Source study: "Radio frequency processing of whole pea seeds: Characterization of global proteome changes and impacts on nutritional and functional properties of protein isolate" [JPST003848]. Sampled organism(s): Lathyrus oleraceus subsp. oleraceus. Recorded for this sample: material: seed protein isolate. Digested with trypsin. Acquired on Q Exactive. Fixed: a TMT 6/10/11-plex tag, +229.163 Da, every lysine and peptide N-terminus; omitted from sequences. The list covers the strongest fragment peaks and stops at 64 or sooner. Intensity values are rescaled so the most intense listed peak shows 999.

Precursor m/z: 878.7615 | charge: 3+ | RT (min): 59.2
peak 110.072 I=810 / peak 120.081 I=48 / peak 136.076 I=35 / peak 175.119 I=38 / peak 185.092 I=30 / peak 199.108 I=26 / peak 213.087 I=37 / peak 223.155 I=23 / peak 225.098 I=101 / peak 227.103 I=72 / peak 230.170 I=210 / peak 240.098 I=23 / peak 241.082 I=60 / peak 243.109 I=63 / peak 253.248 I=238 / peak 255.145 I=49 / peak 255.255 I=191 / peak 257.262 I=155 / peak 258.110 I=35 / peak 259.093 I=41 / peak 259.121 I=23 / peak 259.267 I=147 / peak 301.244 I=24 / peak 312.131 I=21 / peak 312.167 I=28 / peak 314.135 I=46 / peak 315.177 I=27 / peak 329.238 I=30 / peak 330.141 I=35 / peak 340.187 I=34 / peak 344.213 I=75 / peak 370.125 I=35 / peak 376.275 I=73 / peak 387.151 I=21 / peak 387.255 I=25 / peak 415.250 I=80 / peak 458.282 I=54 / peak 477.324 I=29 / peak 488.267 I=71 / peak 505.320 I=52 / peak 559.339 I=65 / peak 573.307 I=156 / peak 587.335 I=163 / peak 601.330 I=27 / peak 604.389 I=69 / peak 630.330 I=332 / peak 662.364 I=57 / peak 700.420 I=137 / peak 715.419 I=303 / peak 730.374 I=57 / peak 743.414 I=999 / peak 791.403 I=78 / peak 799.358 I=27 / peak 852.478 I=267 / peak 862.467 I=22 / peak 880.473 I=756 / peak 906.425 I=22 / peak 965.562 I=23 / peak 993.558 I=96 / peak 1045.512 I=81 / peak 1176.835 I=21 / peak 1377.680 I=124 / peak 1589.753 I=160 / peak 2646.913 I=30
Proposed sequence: NAWESIDPDSERVDEYGLGPR
Certainty: probable, 90%
Monoisotopic mass: 2633.2561 Da
Explained intensity: 16%
From protein: Coatomer subunit gamma (KIW84_074296, A0A9D4ZWN5)
Protein's organism: Pisum sativum
Peak labels: 136.076 -> imm(Y), 175.119 -> y1, 230.170 -> cleaved tag, 255.145 -> y2-NH3, 312.167 -> y3-NH3, 344.213 -> b1, 387.255 -> a2, 415.250 -> b2, 601.330 -> b3, 662.364 -> y6, 730.374 -> b4, 791.403 -> y7, 906.425 -> y8, 1045.512 -> b7, 1377.680 -> y12, 1589.753 -> y14